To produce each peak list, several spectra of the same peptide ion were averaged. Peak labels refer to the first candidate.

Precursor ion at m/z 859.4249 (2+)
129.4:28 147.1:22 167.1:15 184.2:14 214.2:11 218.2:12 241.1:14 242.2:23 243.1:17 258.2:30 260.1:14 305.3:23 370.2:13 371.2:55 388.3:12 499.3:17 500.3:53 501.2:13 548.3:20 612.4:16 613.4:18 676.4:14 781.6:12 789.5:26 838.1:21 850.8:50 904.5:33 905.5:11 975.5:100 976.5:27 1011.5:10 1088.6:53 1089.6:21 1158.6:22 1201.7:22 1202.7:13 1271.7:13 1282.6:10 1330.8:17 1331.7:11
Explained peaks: 147.1: y1 | 218.2: y2 | 242.2: b2-18 | 260.1: b2 | 305.3: y3 | 370.2: b3-18 | 371.2: b3-17 | 388.3: b3 | 499.3: b4-18 | 500.3: b4-17 | 501.2: b4-17 13C | 548.3: y5 | 612.4: b5-18 | 613.4: b5-17 | 676.4: y6 | 789.5: y7 | 850.8: precursor-18^2 | 904.5: y8 | 905.5: y8 13C | 975.5: y9 | 976.5: y9 13C | 1088.6: y10 | 1089.6: y10 13C | 1201.7: y11 | 1202.7: y11 13C | 1330.8: y12 | 1331.7: y12 13C
Best candidate: QMQELIADIQNESAK (confidence 99%)
Mods: none
Share of listed intensity explained: 77%
Order not fixed by the main ion series: Q1-M2, N11-E12

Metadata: Sample source (organism): Zea mays. The fragmentation method was HCD. Fragments were measured at unit resolution, so match them within 0.5 m/z.